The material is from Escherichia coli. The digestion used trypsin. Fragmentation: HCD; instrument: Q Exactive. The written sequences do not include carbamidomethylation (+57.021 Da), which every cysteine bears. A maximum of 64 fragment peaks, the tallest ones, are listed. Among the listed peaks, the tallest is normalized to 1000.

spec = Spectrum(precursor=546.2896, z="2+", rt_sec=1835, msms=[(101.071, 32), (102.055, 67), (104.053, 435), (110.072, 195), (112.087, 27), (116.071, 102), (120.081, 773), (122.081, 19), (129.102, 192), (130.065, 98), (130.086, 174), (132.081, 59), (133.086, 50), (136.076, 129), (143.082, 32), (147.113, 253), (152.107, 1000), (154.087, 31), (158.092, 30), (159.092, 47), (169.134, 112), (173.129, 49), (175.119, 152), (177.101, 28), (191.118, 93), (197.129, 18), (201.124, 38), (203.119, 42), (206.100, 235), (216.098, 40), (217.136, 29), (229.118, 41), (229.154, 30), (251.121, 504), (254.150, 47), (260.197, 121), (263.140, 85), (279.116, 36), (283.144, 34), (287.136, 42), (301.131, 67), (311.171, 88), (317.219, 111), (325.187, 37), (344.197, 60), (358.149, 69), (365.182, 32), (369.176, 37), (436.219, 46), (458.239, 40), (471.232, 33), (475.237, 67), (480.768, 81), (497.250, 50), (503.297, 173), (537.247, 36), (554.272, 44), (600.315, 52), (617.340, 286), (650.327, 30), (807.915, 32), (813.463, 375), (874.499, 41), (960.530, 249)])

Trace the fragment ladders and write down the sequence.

Precursor m/z = 546.2896, charge = 2+, neutral mass = 1090.565 Da.

We read the y series from the C-terminus, starting from water plus a proton (19.018):
y1 147.113: +128.095 = K
y2 260.197: +113.084 = L/I
y3 317.219: +57.022 = G
y4 503.297: +186.078 = W
y5 617.340: +114.043 = N
y(n) 813.463: +196.123 = a gap that fits P + V (order open)
y(n) 960.530: +147.067 = F
Interval from the last y ion to the full peptide (MH+): 131.04 = M

Series: b; read from: N-terminus; start: a proton (1.007):
b2 279.116: +278.109 = a gap that fits D + Y, or F + M (order open)
b(n) 475.237: +196.121 = a gap that fits P + V (order open)

From these steps alone: MF<196.121>NWGLK. Mass does not tell L from I, so L stands for either.

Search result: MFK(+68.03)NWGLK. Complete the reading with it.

- K(+68.03): calculated 196.121, observed 196.121
The whole peptide comes to 1090.563 Da, against 1090.565 measured.

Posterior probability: 0.99
Matched peaks: y1 at 147.11, y2 at 260.20, y3 at 317.22, y4 at 503.30, y5 at 617.34, y6 at 813.46, y7 at 960.53, y7++ at 480.77, b2 at 279.12, b3 at 475.24, y1-H2O at 129.10, y1-NH3 at 130.09, y5-NH3 at 600.32, a2 at 251.12, int NW at 301.13, int K(+68.03)N at 311.17, int FK(+68.03) at 344.20, int NWG at 358.15, int FK(+68.03)N at 458.24, int NWGL at 471.23, int K(+68.03)NW at 497.25, int K(+68.03)NWG at 554.27, imm. M at 104.05, imm. F at 120.08, imm. W at 159.09